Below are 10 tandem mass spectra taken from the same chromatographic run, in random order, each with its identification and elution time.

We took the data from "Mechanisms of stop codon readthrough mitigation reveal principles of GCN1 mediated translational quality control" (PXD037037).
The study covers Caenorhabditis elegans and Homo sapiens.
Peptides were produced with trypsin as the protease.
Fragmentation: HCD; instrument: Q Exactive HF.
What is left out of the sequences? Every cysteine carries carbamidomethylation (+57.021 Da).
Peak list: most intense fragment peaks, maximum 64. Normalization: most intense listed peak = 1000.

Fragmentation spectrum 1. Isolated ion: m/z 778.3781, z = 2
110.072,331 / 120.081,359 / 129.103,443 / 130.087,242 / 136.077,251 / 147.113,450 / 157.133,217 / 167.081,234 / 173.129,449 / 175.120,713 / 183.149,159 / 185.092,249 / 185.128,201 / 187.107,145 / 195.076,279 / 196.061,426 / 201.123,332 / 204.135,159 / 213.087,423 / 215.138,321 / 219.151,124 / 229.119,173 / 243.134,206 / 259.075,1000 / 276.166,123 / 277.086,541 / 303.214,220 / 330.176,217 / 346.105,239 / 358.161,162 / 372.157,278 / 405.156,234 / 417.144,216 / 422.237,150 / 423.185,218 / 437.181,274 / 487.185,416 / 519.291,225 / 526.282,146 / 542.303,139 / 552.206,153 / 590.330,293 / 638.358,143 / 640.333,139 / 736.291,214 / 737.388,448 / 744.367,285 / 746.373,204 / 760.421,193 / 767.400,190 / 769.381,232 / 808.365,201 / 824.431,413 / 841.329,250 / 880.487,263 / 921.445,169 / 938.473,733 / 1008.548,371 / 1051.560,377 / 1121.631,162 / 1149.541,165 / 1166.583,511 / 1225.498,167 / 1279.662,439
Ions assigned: 120.08 is F immonium; 129.10 is y1-H2O; 130.09 is y1-NH3; 147.11 is y1; 201.12 is internal LD-CO; 213.09 is b2-CH4SO; 229.12 is internal LD; 259.08 is b2-H2O; 277.09 is b2; 303.21 is y2; 372.16 is b3-H2O; 487.19 is b4-H2O; 519.29 is y4; 526.28 is y9^2+; 590.33 is y5; 640.33 is y11^2+; 737.39 is y6; 746.37 is precursor-CH4SO^2+; 769.38 is precursor-H2O^2+; 824.43 is y7; 921.45 is y8-NH3; 938.47 is y8; 1051.56 is y9; 1149.54 is y10-NH3; 1166.58 is y10; 1279.66 is y11
Putative peptide: EM(ox)LDLNSFASERK
ID confidence: 0.99
tR = 85.0 min

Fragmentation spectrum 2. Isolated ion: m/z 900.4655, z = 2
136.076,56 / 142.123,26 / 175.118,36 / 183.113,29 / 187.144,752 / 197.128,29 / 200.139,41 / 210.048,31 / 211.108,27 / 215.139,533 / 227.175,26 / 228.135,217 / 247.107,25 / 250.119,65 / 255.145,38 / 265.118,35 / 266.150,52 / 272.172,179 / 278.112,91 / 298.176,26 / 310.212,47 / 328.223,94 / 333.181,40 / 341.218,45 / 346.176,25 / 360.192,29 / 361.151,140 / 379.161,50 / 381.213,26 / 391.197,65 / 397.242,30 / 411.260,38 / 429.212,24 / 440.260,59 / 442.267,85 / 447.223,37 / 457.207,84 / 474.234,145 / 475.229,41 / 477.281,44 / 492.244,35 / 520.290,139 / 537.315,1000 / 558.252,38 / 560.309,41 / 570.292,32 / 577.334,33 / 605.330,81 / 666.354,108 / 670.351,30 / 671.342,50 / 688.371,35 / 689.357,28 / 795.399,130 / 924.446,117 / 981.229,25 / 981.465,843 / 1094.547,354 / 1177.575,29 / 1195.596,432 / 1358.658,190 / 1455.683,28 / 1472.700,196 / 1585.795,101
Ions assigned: 136.08 is Y immonium; 175.12 is y1; 187.14 is a2; 197.13 is b2-H2O; 200.14 is internal LN-CO; 215.14 is b2; 227.18 is internal IL; 228.14 is internal LN; 247.11 is internal YT-H2O; 250.12 is internal NY-CO; 255.15 is y2-NH3; 265.12 is internal YT; 266.15 is internal PPA; 272.17 is y2; 278.11 is internal NY; 310.21 is b3-H2O; 328.22 is b3; 341.22 is internal ILN; 361.15 is internal NYT-H2O; 379.16 is internal NYT; 391.20 is internal LNY; 440.26 is y4; 442.27 is b4; 492.24 is internal LNYT; 520.29 is y5-NH3; 537.32 is y5; 577.33 is a5; 605.33 is b5; 666.35 is y6; 688.37 is b6-H2O; 689.36 is b6-NH3; 795.40 is y7; 924.45 is y8; 981.47 is y9; 1094.55 is y10; 1177.58 is y11-H2O; 1195.60 is y11; 1358.66 is y12; 1455.68 is y13-NH3; 1472.70 is y13; 1585.80 is y14
Putative peptide: TILNYTIGEEEPPAPR
ID confidence: 0.99
tR = 115.1 min

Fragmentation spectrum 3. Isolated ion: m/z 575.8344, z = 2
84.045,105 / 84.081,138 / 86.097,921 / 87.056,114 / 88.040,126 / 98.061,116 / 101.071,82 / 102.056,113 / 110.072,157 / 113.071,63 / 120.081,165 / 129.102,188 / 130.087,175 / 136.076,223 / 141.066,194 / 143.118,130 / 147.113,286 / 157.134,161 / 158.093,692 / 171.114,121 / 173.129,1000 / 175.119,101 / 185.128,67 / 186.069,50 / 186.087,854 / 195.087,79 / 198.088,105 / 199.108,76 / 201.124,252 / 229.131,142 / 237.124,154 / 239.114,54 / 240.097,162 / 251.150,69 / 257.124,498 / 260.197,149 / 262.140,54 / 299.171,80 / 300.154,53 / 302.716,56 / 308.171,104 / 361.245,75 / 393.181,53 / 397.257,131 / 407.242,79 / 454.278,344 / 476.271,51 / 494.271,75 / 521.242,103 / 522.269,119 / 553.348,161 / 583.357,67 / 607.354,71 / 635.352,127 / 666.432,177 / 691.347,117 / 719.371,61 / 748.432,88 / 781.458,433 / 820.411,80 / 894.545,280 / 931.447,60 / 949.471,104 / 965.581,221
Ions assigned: 84.08 is K-NH3 immonium; 86.10 is L/I immonium; 87.06 is a1; 88.04 is D immonium; 110.07 is H immonium; 129.10 is y1-H2O; 130.09 is y1-NH3; 147.11 is y1; 157.13 is internal AI-CO; 158.09 is a2; 185.13 is internal AI; 186.09 is b2; 195.09 is internal GH; 229.13 is a3; 239.11 is b3-H2O; 240.10 is b3-NH3; 251.15 is internal HL; 257.12 is b3; 260.20 is y2; 300.15 is internal AID; 308.17 is internal GHL; 397.26 is y3; 407.24 is internal LVGH; 454.28 is y4; 494.27 is b10-NH3^2+; 553.35 is y5; 666.43 is y6; 781.46 is y7; 894.55 is y8; 965.58 is y9
Putative peptide: NAAIDLVGHLK
ID confidence: 0.99
tR = 93.5 min

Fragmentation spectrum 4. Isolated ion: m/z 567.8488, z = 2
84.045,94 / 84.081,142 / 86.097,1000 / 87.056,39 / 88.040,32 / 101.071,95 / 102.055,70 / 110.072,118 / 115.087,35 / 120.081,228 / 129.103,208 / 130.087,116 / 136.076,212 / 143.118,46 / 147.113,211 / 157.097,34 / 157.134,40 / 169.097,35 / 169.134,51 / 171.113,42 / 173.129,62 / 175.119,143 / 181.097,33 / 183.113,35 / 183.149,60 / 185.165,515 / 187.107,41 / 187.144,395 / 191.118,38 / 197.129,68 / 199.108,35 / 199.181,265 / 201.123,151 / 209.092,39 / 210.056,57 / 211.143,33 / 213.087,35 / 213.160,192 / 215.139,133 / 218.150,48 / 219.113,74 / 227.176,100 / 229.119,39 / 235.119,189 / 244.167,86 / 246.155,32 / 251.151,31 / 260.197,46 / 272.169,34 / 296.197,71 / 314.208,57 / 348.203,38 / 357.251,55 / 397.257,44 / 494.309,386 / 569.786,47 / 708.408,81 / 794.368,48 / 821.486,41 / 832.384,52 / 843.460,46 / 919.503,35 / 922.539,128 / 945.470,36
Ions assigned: 84.08 is K-NH3 immonium; 86.10 is L/I immonium; 88.04 is D immonium; 110.07 is H immonium; 129.10 is y1-H2O; 130.09 is y1-NH3; 147.11 is y1; 173.13 is internal VT-CO; 183.11 is internal VT-H2O; 185.17 is a2; 187.14 is internal TI-CO; 197.13 is internal TI-H2O; 201.12 is internal VT; 213.09 is internal DP; 213.16 is b2; 215.14 is internal TI; 235.12 is internal PH; 251.15 is internal HI; 260.20 is y2; 296.20 is b3-H2O; 314.21 is b3; 348.20 is internal PHI; 397.26 is y3; 494.31 is y4; 708.41 is y6; 821.49 is y7; 922.54 is y8
Putative peptide: LVTIVDPHIK
ID confidence: 0.99
tR = 85.3 min

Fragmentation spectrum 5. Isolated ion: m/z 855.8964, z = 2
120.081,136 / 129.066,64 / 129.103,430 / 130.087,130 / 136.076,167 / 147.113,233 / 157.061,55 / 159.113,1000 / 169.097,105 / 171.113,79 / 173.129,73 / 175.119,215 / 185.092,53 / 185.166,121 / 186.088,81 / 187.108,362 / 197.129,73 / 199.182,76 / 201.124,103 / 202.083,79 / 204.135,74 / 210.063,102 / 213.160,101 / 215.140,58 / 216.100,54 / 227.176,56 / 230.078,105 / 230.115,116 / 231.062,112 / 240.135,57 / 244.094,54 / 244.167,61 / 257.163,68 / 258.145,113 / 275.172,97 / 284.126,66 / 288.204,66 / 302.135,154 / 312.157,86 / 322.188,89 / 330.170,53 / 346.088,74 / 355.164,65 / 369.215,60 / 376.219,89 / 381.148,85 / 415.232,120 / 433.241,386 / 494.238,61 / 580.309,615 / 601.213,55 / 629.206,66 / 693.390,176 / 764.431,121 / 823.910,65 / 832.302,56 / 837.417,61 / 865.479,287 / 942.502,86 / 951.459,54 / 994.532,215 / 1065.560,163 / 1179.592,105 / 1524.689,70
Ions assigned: 120.08 is F immonium; 129.10 is y1-H2O; 130.09 is y1-NH3; 147.11 is y1; 159.11 is a2; 169.10 is b2-H2O; 186.09 is internal NA; 187.11 is b2; 202.08 is internal DN-CO; 230.08 is internal DN; 230.12 is internal TQ; 231.06 is internal DD; 257.16 is y2-H2O; 258.15 is y2-NH3; 275.17 is y2; 284.13 is b3-H2O; 302.14 is b3; 346.09 is internal DDD; 376.22 is y3; 415.23 is y4-H2O; 433.24 is y4; 580.31 is y5; 629.21 is b6-NH3; 693.39 is y6; 764.43 is y7; 865.48 is y8; 1065.56 is y10; 1179.59 is y11; 1524.69 is y14
Putative peptide: SVDDDNAETAIFGTQK
ID confidence: 0.99
tR = 92.8 min

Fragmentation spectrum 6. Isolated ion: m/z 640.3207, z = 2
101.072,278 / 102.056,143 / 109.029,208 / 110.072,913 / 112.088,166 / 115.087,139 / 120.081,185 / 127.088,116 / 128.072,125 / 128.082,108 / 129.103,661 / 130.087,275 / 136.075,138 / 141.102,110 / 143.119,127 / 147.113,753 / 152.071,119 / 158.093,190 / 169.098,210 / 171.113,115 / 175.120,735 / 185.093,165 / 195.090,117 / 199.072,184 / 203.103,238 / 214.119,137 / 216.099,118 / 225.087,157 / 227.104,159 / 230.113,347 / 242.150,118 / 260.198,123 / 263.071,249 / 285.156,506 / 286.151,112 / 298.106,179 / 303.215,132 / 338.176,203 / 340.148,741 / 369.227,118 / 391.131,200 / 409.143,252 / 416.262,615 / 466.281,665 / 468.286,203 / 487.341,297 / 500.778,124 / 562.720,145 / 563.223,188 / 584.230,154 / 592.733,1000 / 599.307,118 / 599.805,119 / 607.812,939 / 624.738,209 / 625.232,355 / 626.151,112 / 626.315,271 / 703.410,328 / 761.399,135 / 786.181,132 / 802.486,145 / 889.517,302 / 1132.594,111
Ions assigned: 101.07 is Q immonium; 112.09 is R-NH3 immonium; 129.10 is y1-H2O; 130.09 is y1-NH3; 147.11 is y1; 199.07 is b2-CH4SO; 263.07 is b2; 303.22 is y2; 391.13 is b3; 487.34 is y4; 500.78 is y9-NH3^2+; 703.41 is y6; 802.49 is y7; 889.52 is y8; 1132.59 is y10
Putative peptide: M(ox)DQSVTDAIRK
ID confidence: 0.99
tR = 37.9 min

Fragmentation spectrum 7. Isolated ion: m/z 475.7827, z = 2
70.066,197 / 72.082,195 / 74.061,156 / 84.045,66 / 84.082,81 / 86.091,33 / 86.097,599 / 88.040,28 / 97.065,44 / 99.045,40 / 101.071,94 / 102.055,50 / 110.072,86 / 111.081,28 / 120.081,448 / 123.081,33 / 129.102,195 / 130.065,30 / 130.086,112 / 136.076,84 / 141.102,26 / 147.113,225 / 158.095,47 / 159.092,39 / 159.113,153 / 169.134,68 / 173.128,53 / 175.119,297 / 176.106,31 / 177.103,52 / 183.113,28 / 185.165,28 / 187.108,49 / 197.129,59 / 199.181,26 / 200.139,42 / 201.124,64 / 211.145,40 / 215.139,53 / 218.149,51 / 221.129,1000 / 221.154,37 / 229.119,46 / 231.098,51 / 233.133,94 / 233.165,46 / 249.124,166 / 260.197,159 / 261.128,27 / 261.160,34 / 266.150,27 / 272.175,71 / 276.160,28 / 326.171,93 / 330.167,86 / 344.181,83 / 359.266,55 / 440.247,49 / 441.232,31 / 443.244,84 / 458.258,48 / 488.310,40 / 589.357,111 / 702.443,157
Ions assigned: 72.08 is V immonium; 74.06 is a1; 84.05 is E-H2O immonium; 84.08 is K-NH3 immonium; 86.10 is L/I immonium; 102.06 is E immonium; 120.08 is F immonium; 129.10 is y1-H2O; 130.09 is y1-NH3; 147.11 is y1; 197.13 is internal LT-H2O; 201.12 is internal EV-CO; 215.14 is internal LT; 221.13 is a2; 229.12 is internal EV; 231.10 is internal TE; 233.17 is internal FL-CO; 249.12 is b2; 260.20 is y2; 261.16 is internal FL; 326.17 is internal LTE-H2O; 330.17 is internal TEV; 344.18 is internal LTE; 359.27 is y3; 488.31 is y4; 589.36 is y5; 702.44 is y6
Putative peptide: TFLTEVLK
ID confidence: 0.99
tR = 122.5 min

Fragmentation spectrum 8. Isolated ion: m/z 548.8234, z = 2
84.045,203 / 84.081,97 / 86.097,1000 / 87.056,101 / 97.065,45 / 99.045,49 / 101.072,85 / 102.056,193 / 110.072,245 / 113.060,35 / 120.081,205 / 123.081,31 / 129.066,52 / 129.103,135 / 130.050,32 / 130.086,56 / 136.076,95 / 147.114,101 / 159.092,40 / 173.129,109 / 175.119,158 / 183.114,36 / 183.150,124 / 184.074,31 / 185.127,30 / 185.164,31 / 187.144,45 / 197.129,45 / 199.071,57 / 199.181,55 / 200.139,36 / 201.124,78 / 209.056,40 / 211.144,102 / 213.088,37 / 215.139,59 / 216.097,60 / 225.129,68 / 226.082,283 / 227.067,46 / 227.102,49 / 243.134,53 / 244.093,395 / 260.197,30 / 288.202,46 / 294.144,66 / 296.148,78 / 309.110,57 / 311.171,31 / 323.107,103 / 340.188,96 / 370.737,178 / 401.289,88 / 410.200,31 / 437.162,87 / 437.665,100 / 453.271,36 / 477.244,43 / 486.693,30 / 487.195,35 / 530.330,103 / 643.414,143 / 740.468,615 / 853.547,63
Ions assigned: 84.05 is E-H2O immonium; 86.10 is L/I immonium; 87.06 is N immonium; 102.06 is a1; 175.12 is y1; 183.15 is internal LP-CO; 211.14 is internal LP; 215.14 is internal LE-CO; 216.10 is a2; 226.08 is b2-H2O; 227.07 is b2-NH3; 243.13 is internal LE; 244.09 is b2; 288.20 is y2; 340.19 is internal PLE; 370.74 is y6^2+; 401.29 is y3; 453.27 is internal LPLE; 530.33 is y4; 643.41 is y5; 740.47 is y6; 853.55 is y7
Putative peptide: ENLPLELLR
ID confidence: 0.99
tR = 136.3 min

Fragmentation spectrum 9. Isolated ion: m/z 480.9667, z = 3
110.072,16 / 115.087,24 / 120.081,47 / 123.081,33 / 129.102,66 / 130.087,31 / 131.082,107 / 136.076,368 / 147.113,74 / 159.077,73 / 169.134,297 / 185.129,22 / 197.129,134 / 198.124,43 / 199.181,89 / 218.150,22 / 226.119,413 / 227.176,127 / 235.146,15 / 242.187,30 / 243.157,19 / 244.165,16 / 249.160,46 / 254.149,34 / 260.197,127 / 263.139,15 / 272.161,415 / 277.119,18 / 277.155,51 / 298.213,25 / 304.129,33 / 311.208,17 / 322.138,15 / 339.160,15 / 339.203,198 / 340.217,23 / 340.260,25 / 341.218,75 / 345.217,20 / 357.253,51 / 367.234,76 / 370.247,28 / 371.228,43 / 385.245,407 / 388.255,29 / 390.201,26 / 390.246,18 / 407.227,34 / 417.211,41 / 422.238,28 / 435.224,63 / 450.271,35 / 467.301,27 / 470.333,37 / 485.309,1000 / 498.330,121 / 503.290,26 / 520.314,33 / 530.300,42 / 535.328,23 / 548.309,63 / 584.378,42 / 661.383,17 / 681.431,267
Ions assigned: 129.10 is y1-H2O; 130.09 is y1-NH3; 131.08 is a2; 136.08 is Y immonium; 147.11 is y1; 159.08 is b2; 169.13 is internal VP-CO; 185.13 is internal AI; 197.13 is internal VP; 198.12 is internal PQ-CO; 199.18 is internal II-CO; 226.12 is internal PQ; 227.18 is internal II; 235.15 is internal YV-CO; 242.19 is y2-H2O; 243.16 is y4^2+; 244.17 is a3; 249.16 is internal IY-CO; 254.15 is b3-H2O; 260.20 is y2; 263.14 is internal YV; 272.16 is b3; 277.16 is internal IY; 298.21 is internal AII; 339.20 is internal PQL; 340.26 is internal III; 341.22 is y6^2+; 357.25 is a4; 367.23 is b4-H2O; 370.25 is y3-H2O; 371.23 is y3-NH3; 385.25 is b4; 388.26 is y3; 422.24 is internal PVPQ; 467.30 is y4-H2O; 470.33 is a5; 485.31 is y4; 498.33 is b5; 520.31 is y9-NH3^2+; 535.33 is internal PVPQL; 584.38 is y5; 681.43 is y6
Putative peptide: SAIIIYVPVPQLK
ID confidence: 0.99
tR = 142.4 min

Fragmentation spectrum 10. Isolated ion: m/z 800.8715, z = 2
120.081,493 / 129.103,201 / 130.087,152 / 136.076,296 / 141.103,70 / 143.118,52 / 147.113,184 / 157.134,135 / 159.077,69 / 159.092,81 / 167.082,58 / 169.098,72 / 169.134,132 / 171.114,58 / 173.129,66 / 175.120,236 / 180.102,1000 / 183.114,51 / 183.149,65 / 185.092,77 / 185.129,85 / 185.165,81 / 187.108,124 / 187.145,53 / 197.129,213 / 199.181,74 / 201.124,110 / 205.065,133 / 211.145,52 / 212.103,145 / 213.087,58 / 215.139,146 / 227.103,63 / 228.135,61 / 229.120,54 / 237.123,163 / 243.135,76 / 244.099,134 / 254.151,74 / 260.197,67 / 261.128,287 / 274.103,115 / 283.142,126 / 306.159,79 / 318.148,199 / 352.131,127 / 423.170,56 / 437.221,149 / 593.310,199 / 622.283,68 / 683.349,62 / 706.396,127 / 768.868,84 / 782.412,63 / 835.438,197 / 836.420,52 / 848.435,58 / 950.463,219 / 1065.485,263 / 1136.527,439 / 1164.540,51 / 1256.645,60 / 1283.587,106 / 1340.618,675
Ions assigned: 120.08 is F immonium; 175.12 is y1; 197.13 is b2-CH4SO; 254.15 is b3-CH4SO; 261.13 is b2; 306.16 is y2; 318.15 is b3; 352.13 is internal M(ox)GF; 423.17 is internal M(ox)GFA; 593.31 is y5; 706.40 is y6; 768.87 is precursor-CH4SO^2+; 835.44 is y7; 950.46 is y8; 1065.49 is y9; 1136.53 is y10; 1283.59 is y11; 1340.62 is y12
Putative peptide: IM(ox)GFADDEISSIMR
ID confidence: 0.99
tR = 135.1 min